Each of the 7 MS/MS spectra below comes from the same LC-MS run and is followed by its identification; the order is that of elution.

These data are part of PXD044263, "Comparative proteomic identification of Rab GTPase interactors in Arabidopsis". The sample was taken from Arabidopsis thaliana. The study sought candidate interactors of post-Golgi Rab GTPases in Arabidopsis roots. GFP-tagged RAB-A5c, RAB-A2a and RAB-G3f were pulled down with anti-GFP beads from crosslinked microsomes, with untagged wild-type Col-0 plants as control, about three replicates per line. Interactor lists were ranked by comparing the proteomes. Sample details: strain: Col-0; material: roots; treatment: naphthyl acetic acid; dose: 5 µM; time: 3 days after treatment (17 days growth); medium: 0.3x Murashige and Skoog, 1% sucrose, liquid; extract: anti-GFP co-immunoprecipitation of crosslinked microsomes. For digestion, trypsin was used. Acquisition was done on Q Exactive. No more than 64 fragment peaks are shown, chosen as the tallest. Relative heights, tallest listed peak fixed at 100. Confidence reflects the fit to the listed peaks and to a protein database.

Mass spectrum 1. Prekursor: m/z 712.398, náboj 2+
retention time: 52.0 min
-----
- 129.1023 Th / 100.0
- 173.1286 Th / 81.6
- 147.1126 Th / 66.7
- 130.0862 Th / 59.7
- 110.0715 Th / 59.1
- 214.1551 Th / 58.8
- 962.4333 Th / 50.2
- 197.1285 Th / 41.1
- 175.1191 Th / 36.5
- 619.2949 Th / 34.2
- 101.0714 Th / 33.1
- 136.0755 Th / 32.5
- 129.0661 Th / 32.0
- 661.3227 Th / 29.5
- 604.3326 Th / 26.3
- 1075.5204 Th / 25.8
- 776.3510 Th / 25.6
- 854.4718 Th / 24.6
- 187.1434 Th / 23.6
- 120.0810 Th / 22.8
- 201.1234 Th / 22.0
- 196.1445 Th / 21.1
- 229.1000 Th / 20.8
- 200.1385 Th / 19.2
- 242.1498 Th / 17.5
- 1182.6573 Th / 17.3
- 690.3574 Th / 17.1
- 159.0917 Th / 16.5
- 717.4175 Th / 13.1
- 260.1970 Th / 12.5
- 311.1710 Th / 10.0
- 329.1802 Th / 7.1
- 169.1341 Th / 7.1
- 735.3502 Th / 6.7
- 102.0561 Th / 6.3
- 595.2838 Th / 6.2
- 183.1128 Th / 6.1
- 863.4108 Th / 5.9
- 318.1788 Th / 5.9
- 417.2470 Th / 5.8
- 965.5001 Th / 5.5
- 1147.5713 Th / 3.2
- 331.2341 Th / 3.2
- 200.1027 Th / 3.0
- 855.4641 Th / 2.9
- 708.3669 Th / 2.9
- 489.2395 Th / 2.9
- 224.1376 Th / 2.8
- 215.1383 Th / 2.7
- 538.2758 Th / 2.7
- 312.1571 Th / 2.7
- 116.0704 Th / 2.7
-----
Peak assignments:
| m/z | ion |
|---|---|
| 129.1023 | y1-H2O |
| 147.1126 | y1 |
| 130.0862 | y1-NH3 |
| 110.0715 | imm. H |
| 214.1551 | a2 |
| 101.0714 | a1 |
| 604.3326 | y6 |
| 854.4718 | y8 |
| 242.1498 | b2 |
| 1182.6573 | y11 |
| 690.3574 | b6-NH3 |
| 717.4175 | y7 |
| 260.1970 | y2 |
| 311.1710 | b3-H2O |
| 329.1802 | b3 |
| 102.0561 | imm. E |
| 965.5001 | y9-NH3 |
| 1147.5713 | b11-NH3 |
| 331.2341 | y3 |
| 224.1376 | b2-H2O |
| 538.2758 | b10-H2O 2+ |
| 312.1571 | b3-NH3 |
Peptide candidates:
#1 QISLQHLGSEALK | 99%
PTMs: none | Observed mass: 1422.781 Da

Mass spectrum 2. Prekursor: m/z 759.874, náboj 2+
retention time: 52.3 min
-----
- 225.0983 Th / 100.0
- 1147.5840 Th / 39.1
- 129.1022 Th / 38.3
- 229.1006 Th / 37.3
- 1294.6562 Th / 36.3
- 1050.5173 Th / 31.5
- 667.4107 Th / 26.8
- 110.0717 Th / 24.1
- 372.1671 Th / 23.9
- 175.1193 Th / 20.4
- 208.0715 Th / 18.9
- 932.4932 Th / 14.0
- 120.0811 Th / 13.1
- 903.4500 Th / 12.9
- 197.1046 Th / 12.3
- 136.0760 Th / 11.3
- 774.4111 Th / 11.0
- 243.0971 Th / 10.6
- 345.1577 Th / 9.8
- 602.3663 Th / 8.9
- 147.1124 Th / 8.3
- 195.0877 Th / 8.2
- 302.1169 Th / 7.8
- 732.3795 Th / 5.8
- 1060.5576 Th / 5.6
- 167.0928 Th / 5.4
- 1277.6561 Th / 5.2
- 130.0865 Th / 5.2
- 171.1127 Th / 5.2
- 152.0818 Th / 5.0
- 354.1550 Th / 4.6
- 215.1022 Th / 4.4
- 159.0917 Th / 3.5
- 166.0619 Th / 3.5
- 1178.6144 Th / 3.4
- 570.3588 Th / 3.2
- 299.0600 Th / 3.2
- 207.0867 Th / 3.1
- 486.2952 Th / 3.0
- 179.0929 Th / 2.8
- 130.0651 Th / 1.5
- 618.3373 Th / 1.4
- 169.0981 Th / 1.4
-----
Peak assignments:
| m/z | ion |
|---|---|
| 225.0983 | b2 |
| 1147.5840 | y10 |
| 1294.6562 | y11 |
| 110.0717 | imm. H |
| 372.1671 | b3 |
| 175.1193 | y1 |
| 932.4932 | y8 |
| 120.0811 | imm. F |
| 197.1046 | a2 |
| 732.3795 | y6 |
| 1060.5576 | y9 |
| 171.1127 | GI internal |
| 354.1550 | b3-H2O |
| 159.0917 | imm. W |
| 207.0867 | b2-H2O |
| 618.3373 | y5 |
Peptide candidates:
#1 SHFSQSINWSGIR | 99%
PTMs: none | Observed mass: 1517.733 Da

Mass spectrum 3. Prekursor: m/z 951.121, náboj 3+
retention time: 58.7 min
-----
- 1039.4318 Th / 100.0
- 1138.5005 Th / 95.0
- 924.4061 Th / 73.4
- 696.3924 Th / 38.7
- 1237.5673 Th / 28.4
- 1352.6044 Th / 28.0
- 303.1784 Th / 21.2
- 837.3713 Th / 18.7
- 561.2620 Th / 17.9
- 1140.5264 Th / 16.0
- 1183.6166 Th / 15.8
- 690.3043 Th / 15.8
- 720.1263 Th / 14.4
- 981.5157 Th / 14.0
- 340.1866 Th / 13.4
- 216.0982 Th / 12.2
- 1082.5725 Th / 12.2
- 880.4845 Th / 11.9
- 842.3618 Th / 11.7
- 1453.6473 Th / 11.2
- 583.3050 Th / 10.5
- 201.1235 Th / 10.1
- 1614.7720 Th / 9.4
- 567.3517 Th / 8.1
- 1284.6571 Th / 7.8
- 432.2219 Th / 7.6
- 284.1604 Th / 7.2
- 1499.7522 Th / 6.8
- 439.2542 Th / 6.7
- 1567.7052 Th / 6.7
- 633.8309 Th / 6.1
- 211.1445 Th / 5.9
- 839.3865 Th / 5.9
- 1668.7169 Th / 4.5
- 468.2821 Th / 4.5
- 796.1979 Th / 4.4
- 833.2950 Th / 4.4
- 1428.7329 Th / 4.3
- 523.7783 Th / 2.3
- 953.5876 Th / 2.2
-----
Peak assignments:
| m/z | ion |
|---|---|
| 1039.4318 | y8 |
| 1138.5005 | y9 |
| 924.4061 | y7 |
| 696.3924 | b6 |
| 1237.5673 | y10 |
| 1352.6044 | y11 |
| 303.1784 | y2 |
| 837.3713 | y6 |
| 561.2620 | y4 |
| 1183.6166 | b11 |
| 690.3043 | y5 |
| 981.5157 | b9 |
| 340.1866 | b6-NH3 2+ |
| 216.0982 | TN internal |
| 1082.5725 | b10 |
| 880.4845 | b8 |
| 1453.6473 | y12 |
| 583.3050 | b11-H2O 2+ |
| 1614.7720 | b15 |
| 567.3517 | b5 |
| 1284.6571 | b12 |
| 432.2219 | y3 |
| 1499.7522 | b14 |
| 439.2542 | PLEV internal |
| 1567.7052 | y13 |
| 633.8309 | b12-H2O 2+ |
| 211.1445 | PL internal |
| 1668.7169 | y14 |
| 468.2821 | b4 |
Peptide candidates:
#1 KPLEVEPSTTTTNTDVVDSFEEEQR | 99%
PTMs: none | Observed mass: 2850.341 Da

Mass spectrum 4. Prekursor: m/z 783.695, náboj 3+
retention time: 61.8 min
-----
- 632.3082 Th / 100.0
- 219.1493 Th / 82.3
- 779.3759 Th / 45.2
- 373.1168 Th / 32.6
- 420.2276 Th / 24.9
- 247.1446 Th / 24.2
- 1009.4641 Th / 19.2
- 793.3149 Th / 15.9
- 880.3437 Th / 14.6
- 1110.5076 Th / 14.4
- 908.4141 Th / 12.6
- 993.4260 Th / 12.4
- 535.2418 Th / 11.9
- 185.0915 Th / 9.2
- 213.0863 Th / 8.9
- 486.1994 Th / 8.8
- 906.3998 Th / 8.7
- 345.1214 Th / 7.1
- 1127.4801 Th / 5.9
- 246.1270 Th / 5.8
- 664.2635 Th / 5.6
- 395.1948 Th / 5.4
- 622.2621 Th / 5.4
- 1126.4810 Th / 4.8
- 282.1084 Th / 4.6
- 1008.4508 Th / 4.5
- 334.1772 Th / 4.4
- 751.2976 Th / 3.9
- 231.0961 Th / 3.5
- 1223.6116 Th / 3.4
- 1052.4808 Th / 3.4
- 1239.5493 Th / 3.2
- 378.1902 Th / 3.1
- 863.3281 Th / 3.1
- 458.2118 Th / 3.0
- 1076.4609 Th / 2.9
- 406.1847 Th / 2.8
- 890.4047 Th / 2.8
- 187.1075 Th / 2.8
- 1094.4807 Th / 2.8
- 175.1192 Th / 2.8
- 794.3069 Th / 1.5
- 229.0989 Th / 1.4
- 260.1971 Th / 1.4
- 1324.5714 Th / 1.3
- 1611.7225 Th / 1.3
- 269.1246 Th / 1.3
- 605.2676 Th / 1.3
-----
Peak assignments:
| m/z | ion |
|---|---|
| 632.3082 | y5 |
| 219.1493 | a2 |
| 779.3759 | y6 |
| 373.1168 | PDC[Carbamidomethyl] internal |
| 420.2276 | y3 |
| 247.1446 | b2 |
| 1009.4641 | y8 |
| 1110.5076 | y9 |
| 908.4141 | y7 |
| 185.0915 | SP internal |
| 213.0863 | PD internal |
| 486.1994 | PDC[Carbamidomethyl]L internal |
| 1127.4801 | b10 isotope |
| 1126.4810 | b10 |
| 1008.4508 | y17 2+ |
| 334.1772 | b3 |
| 231.0961 | TE internal |
| 1223.6116 | y10 |
| 1239.5493 | b11 |
| 406.1847 | PGNH internal |
| 890.4047 | y7-H2O |
| 187.1075 | VS internal |
| 260.1971 | y2 |
| 269.1246 | PGN internal |
Peptide candidates:
#1 FVSPGNHEEELTTEFPDC[Carbamidomethyl]LK | 99%
PTMs: carbamidomethylation on C18 | Observed mass: 2348.063 Da

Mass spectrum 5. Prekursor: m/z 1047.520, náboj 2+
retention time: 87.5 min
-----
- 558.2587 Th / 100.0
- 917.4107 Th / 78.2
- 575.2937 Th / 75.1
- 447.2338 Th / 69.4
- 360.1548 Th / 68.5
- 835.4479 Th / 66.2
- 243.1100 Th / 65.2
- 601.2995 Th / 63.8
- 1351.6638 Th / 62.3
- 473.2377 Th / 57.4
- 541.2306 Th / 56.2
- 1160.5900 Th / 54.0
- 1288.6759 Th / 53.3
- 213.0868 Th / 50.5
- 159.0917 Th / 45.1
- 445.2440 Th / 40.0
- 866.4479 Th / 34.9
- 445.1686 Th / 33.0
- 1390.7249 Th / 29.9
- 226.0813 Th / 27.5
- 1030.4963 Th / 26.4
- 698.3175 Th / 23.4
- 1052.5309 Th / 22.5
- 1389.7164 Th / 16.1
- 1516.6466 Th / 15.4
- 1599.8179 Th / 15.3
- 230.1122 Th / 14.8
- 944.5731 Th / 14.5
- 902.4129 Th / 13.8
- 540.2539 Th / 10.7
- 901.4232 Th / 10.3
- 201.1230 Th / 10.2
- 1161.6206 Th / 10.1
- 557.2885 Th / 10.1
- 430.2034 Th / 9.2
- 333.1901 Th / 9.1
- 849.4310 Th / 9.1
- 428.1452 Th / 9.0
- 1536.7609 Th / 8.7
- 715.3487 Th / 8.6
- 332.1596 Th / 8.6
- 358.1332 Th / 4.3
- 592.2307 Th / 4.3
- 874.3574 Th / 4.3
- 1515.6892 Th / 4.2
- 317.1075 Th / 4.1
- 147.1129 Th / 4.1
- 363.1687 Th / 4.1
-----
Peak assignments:
| m/z | ion |
|---|---|
| 558.2587 | b5 |
| 917.4107 | b9-NH3 |
| 575.2937 | y4 |
| 447.2338 | y3 |
| 360.1548 | PDF internal |
| 835.4479 | y6 |
| 243.1100 | NQ internal |
| 601.2995 | PDFIQ internal |
| 473.2377 | IPDF internal |
| 541.2306 | b5-NH3 |
| 1160.5900 | y9 |
| 1288.6759 | y11 |
| 213.0868 | PD internal |
| 159.0917 | imm. W |
| 445.1686 | SDNQ internal |
| 1030.4963 | b10-NH3 |
| 1389.7164 | y12 |
| 230.1122 | TGA internal |
| 201.1230 | b2 |
| 430.2034 | y3-NH3 |
| 333.1901 | y2 |
| 1536.7609 | y13 |
| 358.1332 | DNQ internal |
| 317.1075 | SDN internal |
| 147.1129 | y1 |
Peptide candidates:
#1 ISDNQFTGAIPDFIQNWK | 99%
PTMs: none | Observed mass: 2093.025 Da

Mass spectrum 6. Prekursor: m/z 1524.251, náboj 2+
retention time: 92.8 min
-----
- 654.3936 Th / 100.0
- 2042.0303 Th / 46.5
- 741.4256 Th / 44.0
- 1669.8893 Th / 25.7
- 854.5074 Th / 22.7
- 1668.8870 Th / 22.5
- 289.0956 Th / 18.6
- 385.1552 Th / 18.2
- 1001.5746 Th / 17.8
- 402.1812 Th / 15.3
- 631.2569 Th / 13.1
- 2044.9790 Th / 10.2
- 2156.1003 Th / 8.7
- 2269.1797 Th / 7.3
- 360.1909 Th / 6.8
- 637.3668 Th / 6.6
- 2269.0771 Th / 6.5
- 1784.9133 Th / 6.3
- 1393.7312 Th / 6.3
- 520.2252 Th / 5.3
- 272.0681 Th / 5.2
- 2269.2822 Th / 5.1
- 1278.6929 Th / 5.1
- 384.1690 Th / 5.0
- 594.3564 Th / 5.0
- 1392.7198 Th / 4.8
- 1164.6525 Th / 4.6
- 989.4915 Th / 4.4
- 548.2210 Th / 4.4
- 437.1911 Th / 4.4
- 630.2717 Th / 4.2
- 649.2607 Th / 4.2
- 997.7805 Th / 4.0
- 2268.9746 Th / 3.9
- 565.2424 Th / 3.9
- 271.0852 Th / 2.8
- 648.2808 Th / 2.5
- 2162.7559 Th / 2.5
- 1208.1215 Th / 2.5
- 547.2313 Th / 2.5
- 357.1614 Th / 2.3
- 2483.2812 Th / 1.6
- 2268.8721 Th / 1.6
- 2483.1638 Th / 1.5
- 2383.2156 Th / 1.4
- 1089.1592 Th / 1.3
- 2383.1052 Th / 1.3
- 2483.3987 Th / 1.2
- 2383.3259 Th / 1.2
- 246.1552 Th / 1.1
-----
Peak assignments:
| m/z | ion |
|---|---|
| 654.3936 | y6 |
| 2042.0303 | y18 |
| 741.4256 | y7 |
| 1669.8893 | y14 isotope |
| 854.5074 | y8 |
| 1668.8870 | y14 |
| 289.0956 | b2 |
| 385.1552 | b3-NH3 |
| 1001.5746 | y9 |
| 402.1812 | b3 |
| 637.3668 | y6-NH3 |
| 1393.7312 | y12 isotope |
| 272.0681 | b2-NH3 |
| 1278.6929 | y11 |
| 384.1690 | b3-H2O |
| 1392.7198 | y12 |
| 1164.6525 | y10 |
| 989.4915 | b8-NH3 |
| 548.2210 | b4-NH3 |
| 649.2607 | b5-NH3 |
| 565.2424 | b4 |
| 271.0852 | b2-H2O |
| 648.2808 | b5-H2O |
| 547.2313 | b4-H2O |
| 2483.2812 | y22 |
| 246.1552 | y2 |
Peptide candidates:
#1 QC[Carbamidomethyl]LYTINIGSNDYLNNYFLSPPTLAR | 99%
PTMs: carbamidomethylation on C2 | Observed mass: 3046.487 Da

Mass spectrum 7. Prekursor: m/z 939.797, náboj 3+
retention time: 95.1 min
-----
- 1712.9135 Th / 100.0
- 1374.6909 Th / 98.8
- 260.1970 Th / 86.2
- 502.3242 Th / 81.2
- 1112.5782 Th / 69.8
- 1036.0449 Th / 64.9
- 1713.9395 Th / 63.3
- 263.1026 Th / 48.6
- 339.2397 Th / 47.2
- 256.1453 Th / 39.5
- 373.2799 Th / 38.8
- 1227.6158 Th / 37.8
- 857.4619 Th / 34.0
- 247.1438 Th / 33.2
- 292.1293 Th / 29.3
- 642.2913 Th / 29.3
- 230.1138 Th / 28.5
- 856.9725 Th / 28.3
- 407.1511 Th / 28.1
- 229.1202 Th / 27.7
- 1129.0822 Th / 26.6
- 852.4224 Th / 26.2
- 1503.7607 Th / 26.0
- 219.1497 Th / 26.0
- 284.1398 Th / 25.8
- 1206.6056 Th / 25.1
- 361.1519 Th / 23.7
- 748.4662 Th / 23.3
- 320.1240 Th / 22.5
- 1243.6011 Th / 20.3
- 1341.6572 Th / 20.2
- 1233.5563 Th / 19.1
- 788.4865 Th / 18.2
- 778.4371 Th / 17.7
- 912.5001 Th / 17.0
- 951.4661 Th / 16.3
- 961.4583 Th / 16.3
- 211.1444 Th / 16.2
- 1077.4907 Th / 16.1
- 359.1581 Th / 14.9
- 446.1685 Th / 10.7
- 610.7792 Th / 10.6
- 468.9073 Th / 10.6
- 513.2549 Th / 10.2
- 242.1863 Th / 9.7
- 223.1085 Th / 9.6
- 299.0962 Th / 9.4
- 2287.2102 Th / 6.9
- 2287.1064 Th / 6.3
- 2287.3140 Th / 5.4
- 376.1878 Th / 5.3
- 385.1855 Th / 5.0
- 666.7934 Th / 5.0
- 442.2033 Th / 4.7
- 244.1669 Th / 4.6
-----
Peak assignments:
| m/z | ion |
|---|---|
| 1712.9135 | y14 |
| 1374.6909 | y11 |
| 260.1970 | y2 |
| 502.3242 | y4 |
| 1112.5782 | y9 |
| 1036.0449 | y17 2+ |
| 263.1026 | FD internal |
| 339.2397 | PLK internal |
| 256.1453 | PW-CO internal |
| 373.2799 | y3 |
| 1227.6158 | y10 |
| 247.1438 | FV internal |
| 292.1293 | b3 |
| 642.2913 | PWTQE internal |
| 230.1138 | TQ internal |
| 856.9725 | y14 2+ |
| 407.1511 | b4 |
| 229.1202 | VE internal |
| 1129.0822 | y18 2+ |
| 219.1497 | FV-CO internal |
| 284.1398 | PW internal |
| 748.4662 | y6 |
| 320.1240 | GFD internal |
| 912.5001 | y15-H2O 2+ |
| 211.1444 | PL internal |
| 359.1581 | TQE internal |
| 446.1685 | b5-H2O |
| 242.1863 | y2-H2O |
| 376.1878 | FVE internal |
| 385.1855 | PWT internal |
Peptide candidates:
#1 SGFDGPWTQEPLKFDNSYFVELLK | 99%
PTMs: none | Observed mass: 2816.369 Da